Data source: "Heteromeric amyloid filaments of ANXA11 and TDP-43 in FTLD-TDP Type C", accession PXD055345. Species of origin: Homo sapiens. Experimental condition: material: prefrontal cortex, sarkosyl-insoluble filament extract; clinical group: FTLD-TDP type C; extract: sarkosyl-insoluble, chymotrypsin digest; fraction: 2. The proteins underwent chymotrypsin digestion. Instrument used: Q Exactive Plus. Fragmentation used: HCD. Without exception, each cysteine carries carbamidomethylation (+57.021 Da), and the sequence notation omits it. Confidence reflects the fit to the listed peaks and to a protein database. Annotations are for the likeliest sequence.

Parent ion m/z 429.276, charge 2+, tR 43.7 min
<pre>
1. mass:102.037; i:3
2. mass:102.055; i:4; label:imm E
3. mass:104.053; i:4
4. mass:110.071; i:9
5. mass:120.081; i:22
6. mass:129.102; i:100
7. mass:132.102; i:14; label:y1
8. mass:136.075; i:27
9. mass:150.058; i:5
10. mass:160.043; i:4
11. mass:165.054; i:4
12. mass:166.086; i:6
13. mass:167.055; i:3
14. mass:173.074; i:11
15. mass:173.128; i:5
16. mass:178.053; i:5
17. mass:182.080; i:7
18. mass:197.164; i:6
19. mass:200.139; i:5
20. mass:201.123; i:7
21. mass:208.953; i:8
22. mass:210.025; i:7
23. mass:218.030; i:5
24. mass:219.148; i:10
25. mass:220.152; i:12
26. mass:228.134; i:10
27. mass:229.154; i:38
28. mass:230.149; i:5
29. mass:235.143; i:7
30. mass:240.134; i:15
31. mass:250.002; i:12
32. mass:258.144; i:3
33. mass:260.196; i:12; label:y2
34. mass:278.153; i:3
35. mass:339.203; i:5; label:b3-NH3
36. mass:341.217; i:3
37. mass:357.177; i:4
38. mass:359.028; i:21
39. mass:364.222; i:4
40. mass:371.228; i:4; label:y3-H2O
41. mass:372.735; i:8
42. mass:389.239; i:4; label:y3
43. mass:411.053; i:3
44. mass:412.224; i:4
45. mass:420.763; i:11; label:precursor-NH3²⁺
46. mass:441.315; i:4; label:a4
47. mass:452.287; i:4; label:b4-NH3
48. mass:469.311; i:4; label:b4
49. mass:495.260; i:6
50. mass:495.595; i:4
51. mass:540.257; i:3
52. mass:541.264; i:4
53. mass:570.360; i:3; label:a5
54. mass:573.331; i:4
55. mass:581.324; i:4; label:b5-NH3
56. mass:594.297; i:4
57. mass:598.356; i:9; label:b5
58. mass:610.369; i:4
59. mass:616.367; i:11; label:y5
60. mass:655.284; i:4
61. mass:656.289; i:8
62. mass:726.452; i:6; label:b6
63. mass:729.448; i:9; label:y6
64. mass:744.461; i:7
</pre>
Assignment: KLNIEKL (98%)
Elemental formula: C39H72N10O11; Monoisotopic mass: 856.5382 Da; Share of listed intensity explained: 19%; Backbone bonds with an ion: 5 of 6; Source protein: Syntaxin-binding protein 3 (STXBP3, O00186); Position in protein: 359-365; Order taken from the database: N3-I4